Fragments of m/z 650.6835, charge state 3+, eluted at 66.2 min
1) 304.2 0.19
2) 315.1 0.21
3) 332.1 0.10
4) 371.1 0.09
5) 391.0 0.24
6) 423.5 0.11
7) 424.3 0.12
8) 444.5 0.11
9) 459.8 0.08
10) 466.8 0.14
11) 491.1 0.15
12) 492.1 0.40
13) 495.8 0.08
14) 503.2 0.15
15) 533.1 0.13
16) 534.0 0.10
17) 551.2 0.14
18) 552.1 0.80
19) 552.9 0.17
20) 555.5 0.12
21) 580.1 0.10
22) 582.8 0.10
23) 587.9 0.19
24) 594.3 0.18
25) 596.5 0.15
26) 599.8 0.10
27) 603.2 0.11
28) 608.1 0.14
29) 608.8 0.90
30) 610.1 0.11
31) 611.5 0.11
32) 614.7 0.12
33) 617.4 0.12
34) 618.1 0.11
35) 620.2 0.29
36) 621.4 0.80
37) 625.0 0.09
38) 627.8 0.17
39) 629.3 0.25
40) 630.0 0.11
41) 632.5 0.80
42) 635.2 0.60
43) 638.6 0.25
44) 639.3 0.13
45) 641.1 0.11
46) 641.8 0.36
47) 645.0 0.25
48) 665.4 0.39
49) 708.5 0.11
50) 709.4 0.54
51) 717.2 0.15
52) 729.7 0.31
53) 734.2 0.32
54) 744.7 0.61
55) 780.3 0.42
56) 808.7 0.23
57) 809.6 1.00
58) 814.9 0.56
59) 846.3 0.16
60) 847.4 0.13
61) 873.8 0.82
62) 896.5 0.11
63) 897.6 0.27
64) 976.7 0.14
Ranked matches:
1. (+304.21)-K(+100.02)LAEQELIETSER (confidence 90%)
Modified residues: a TMTpro tag on the N-terminus and succinylation on K1
Chemical formula: C77[13C]7H141N19[15N]2O31
Theoretical neutral mass: 1949.0278 Da
Explained intensity: 36%
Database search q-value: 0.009
Precursor neutral mass: 1949.029 Da
Fragment assignments: y2 = 304.2; y3 = 391.0; y4 = 492.1; y5 = 621.4; y6 = 734.2; y7++ = 424.3; y10++ = 617.4; y12++ = 709.4; b1 = 533.1; b4 = 846.3; b6++ = 552.1; b7++ = 608.8; b8++ = 665.4; b9++ = 729.7; b10++ = 780.3; b3 or y6-NH3 = 717.2

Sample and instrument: The sample was taken from Homo sapiens. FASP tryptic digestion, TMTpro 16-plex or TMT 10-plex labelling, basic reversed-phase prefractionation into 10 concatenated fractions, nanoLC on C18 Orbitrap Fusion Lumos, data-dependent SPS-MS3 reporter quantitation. Proteins were cut into peptides with trypsin. The mass spectrometer used was Orbitrap Fusion Lumos, with CID as the fragmentation method. Fragments were measured at unit resolution, so match them within 0.5 m/z.